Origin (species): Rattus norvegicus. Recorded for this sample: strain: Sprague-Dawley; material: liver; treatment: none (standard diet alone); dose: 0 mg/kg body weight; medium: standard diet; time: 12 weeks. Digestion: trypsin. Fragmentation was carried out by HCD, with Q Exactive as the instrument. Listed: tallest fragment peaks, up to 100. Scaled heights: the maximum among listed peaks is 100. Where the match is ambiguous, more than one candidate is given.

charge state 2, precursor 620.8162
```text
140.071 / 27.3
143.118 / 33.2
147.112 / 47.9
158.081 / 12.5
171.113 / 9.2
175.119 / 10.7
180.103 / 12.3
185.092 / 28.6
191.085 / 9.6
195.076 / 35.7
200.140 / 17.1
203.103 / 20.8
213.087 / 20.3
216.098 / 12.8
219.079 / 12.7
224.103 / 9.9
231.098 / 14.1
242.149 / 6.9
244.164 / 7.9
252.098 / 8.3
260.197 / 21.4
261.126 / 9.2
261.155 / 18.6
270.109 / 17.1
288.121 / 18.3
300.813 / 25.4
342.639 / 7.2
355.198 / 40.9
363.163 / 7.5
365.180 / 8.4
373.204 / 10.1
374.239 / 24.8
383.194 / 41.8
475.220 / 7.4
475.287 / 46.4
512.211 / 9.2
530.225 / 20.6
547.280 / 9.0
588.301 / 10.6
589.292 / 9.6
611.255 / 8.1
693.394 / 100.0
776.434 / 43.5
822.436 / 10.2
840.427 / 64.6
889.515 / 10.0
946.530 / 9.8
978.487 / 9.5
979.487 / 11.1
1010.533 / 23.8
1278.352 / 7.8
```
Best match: ETGLM[+15.9949]AFTNLK
Match confidence: 0.99
Modified residues: oxidation on M5
Formula: C54H89N13O18S
Calculated mass: 1239.6169 Da
Precursor mass error: +0.7 ppm
Observed mass: 1239.618 Da
Fragment matches:
| m/z | ion |
|---|---|
| 147.11 | y1 |
| 260.20 | y2 |
| 374.24 | y3 |
| 475.29 | y4 |
| 693.39 | y6 |
| 840.43 | y7 |
| 1010.53 | y9 |
| 231.10 | b2 |
| 288.12 | b3 |
| 776.43 | y7-CH4SO |
| 889.52 | y8-CH4SO |
| 946.53 | y9-CH4SO |
| 213.09 | b2-H2O |
| 270.11 | b3-H2O |
| 383.19 | b4-H2O |
| 530.23 | b5-H2O |
| 203.10 | a2 |
| 143.12 | int GL-CO |
| 171.11 | int GL |
| 191.09 | int M[+15.9949]A-CO |
| 216.10 | int TN |
| 219.08 | int M[+15.9949]A |
| 261.13 | int LM[+15.9949] |
| 363.16 | int FTN |